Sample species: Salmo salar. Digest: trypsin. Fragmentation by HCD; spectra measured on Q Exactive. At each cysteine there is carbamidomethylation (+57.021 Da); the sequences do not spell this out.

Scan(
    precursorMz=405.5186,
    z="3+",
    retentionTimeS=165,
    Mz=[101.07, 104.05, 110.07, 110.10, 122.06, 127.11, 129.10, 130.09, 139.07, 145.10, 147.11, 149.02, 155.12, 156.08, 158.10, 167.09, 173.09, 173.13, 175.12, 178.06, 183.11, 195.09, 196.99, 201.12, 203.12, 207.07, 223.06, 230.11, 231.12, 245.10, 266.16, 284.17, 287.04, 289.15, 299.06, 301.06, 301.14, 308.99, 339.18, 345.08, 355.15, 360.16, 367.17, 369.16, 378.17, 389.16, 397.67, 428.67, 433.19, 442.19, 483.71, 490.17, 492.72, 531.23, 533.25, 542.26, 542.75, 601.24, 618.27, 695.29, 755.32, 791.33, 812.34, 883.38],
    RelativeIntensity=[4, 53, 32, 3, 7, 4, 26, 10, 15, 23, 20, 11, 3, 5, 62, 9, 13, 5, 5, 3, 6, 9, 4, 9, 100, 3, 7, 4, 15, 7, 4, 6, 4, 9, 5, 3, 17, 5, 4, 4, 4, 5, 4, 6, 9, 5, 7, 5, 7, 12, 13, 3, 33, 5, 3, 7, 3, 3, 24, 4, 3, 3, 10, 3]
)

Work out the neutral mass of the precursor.
The calculation (m/z − 1.00728) × 3 returns 1213.534 Da.

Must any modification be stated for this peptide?
No.

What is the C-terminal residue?
K, lysine.

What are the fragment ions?
147.11,y1 +K
284.17,y2 +H
531.23,y4 +CS
618.27,y5 +S
755.32,y6 +H
378.17,y6^2
812.34,y7 +G
883.38,y8 +A
442.19,y8^2
492.72,y9^2 +T
542.26,y10^2 +V
231.12,b2 +MV
129.10,y1-18
130.09,y1-17
266.16,y2-18
601.24,y5-17
369.16,y6-18^2
397.67,y7-18^2
433.19,y8-18^2
483.71,y9-18^2
533.25,y10-18^2
203.12,a2
145.10,internal-TA-28
167.09,internal-GH-28
173.09,internal-TA
173.13,internal-VT-28
183.11,internal-VT-18
195.09,internal-GH
201.12,internal-VT
230.11,internal-TAG
367.17,internal-TAGH
104.05,Imm-M
110.07,Imm-H

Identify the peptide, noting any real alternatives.
MVTAGHSCSHK, near certain

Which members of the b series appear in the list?
b2.

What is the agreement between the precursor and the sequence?
The calculated m/z is 405.5183, so the error is +0.6 ppm.